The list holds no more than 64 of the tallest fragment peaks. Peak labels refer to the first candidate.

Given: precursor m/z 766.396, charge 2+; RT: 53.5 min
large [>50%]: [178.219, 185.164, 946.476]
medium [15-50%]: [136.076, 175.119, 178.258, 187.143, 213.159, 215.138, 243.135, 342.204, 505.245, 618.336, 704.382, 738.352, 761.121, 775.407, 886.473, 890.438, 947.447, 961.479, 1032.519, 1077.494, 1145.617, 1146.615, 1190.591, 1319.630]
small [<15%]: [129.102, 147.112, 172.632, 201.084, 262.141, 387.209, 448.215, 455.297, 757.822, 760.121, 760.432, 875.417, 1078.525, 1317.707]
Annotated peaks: 147.112 [y1], 262.141 [y2], 448.215 [y3], 505.245 [y4], 618.336 [y5], 875.417 [y7], 946.476 [y8], 1077.494 [y9], 1190.591 [y10], 1319.630 [y11], 213.159 [b2], 342.204 [b3], 129.102 [y1-H2O], 185.164 [a2]
Peptide matches:
  VIELMAQELGWN(deam)K: confident
Mods: deamidation on N12
Formula: C69H110N16O21S
Explained intensity: 39%
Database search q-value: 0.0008
Observed mass: 1530.777 Da
Residues whose order the peaks leave open: V1-I2, Q7-E8

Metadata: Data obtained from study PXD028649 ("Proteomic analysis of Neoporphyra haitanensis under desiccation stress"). The specimen is from Pyropia haitanensis. Experimental condition: material: thalli; treatment: desiccation to 5% relative water content. enzyme=trypsin. Setup: Orbitrap Fusion Lumos, HCD.